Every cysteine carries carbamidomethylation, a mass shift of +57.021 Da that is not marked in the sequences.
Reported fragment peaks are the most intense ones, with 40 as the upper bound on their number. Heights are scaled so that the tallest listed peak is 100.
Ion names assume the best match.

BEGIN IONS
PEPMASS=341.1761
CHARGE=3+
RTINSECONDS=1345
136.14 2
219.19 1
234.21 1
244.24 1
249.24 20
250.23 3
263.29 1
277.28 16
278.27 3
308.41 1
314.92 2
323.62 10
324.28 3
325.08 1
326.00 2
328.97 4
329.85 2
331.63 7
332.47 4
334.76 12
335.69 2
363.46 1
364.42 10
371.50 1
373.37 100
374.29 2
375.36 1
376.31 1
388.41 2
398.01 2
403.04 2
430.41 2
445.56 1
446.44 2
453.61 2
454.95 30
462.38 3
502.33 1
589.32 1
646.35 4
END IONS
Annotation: a2 or y7³⁺ = 249.24 | b2 = 277.28 | y6²⁺ = 323.62 | y7-H2O²⁺ = 364.42 | y7²⁺ = 373.37 | y8²⁺ = 454.95 | y6 = 646.35
Best candidate: LYVGSMHSK
Match probability: 99%
Modified residues: none | Molecular formula: C45H72N12O13S | Monoisotopic mass: 1020.5063 Da | Error: +0.2 ppm | Backbone bonds with an ion: 3 of 8 | Order not fixed by the main ion series: G4-K9

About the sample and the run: Taxonomy: Magallana gigas. Sample details: material: gill mitochondria; extract: phosphoprotein-enriched mitochondrial proteins. The sample was digested using trypsin. Note that fragmentation was by CID. Fragment masses are of low resolution, good to about 0.5 m/z.